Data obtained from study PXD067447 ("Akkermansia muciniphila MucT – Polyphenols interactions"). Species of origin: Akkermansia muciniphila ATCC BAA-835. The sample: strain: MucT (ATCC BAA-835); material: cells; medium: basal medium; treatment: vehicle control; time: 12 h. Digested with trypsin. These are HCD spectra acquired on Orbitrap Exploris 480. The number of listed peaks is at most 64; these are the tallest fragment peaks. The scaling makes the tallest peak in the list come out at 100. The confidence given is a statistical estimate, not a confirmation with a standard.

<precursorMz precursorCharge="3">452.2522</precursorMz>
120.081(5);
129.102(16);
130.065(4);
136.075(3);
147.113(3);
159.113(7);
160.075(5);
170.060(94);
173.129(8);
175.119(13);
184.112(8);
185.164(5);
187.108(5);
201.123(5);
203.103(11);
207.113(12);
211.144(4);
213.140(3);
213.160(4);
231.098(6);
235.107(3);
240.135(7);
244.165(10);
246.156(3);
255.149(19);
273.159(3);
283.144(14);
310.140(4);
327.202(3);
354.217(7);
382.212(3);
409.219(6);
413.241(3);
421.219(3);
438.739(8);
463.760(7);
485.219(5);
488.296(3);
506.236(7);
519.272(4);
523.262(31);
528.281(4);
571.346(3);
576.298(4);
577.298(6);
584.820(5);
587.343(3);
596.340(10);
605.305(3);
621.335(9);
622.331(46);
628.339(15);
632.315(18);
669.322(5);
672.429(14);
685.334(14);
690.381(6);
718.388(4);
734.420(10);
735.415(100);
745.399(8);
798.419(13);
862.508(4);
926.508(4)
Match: VSLEKLSLYM(ox)R
Confidence: 90%
Modified residues: oxidation on M10
Formula: C60H103N15O18S
Explained intensity: 19%
Bond coverage: 8 of 10
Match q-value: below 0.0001
Source protein: Uncharacterized protein (Amuc_1102, B2UR43)
Protein positions: 35-45
Neutral mass: 1353.735 Da
Stretches of unproven order: S7-L8, Y9-M10
Peaks accounted for:
  175.119 y1
  485.219 y3
  685.334 y5
  798.419 y6
  926.508 y7
  463.760 y7++
  528.281 y8++
  584.820 y9++
  628.339 y10++
  187.108 b2
  421.219 y3-CH4SO
  621.335 y5-CH4SO
  734.420 y6-CH4SO
  519.272 y8-H2O++
  596.340 y10-CH4SO++
  159.113 a2
  136.075 immonium Y